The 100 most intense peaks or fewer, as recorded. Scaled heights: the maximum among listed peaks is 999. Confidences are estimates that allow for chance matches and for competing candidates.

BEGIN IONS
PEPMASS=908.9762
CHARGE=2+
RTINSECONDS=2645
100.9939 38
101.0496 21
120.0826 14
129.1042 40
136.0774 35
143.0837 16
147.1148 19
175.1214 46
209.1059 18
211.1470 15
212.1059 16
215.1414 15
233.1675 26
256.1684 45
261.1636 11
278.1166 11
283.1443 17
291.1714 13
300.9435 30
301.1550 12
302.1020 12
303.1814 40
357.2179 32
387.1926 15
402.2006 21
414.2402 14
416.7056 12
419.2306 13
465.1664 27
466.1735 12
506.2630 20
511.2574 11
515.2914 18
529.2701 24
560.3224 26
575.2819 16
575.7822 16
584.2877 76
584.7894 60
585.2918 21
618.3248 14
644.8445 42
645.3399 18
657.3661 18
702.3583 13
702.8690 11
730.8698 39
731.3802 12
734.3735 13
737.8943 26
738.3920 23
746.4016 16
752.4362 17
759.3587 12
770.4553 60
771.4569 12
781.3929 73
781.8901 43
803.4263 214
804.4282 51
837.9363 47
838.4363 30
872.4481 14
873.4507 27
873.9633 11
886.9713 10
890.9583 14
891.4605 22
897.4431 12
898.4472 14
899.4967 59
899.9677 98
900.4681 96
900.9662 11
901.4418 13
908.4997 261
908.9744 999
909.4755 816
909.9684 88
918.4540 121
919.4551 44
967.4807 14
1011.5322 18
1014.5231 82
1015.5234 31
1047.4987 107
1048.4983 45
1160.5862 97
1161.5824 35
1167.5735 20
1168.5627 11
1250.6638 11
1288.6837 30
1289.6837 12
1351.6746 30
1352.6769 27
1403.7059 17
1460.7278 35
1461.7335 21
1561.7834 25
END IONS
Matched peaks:
* 143.0837 = b2
* 175.1214 = y1
* 215.1414 = int(LT)
* 256.1684 = b3
* 301.1550 = int(GDK)
* 302.1020 = int(EN[Deamidated]G)
* 357.2179 = b4
* 387.1926 = int(LTGD)
* 402.2006 = int(TGDK)
* 414.2402 = b5
* 511.2574 = b6-H2O
* 529.2701 = b6
* 560.3224 = y5
* 644.8445 = y11++
* 657.3661 = b7
* 702.3583 = y12++
* 730.8698 = y13++
* 746.4016 = y6
* 752.4362 = b8-H2O
* 770.4553 = b8
* 771.4569 = b8 iso1
* 781.3929 = y14++
* 781.8901 = y14++ iso1
* 803.4263 = y7
* 804.4282 = y7 iso1
* 837.9363 = y15++
* 838.4363 = y15++ iso1
* 873.4507 = y16++
* 899.4967 = b9
* 899.9677 = prec-H2O++
* 900.4681 = prec-H2O++ iso1
* 900.9662 = prec-H2O++ iso2
* 908.9744 = prec++
* 909.4755 = prec++ iso1
* 918.4540 = y8
* 919.4551 = y8 iso1
* 1014.5231 = b10
* 1015.5234 = b10 iso1
* 1047.4987 = y9
* 1048.4983 = y9 iso1
* 1160.5862 = y10
* 1161.5824 = y10 iso1
* 1288.6837 = y11
* 1289.6837 = y11 iso1
* 1403.7059 = y12
* 1460.7278 = y13
* 1461.7335 = y13 iso1
* 1561.7834 = y14
Likeliest peptide: AALTGDKLEN[Deamidated]GWGSQIR
Chance of being right: 0.99
Mods: deamidation on N10
Monoisotopic mass: 1815.9115 Da
Error: +14.5 ppm
Share of listed intensity explained: 73%
Bond coverage: 13 of 16
Observed mass: 1815.938 Da
Stretches of unproven order: G13-I16

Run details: Conditions of this sample: material: bacterial cells; medium: meat simulation medium; time: exponential growth phase. Digestion of the proteins employed trypsin. Measured on Q Exactive HF-X (HCD).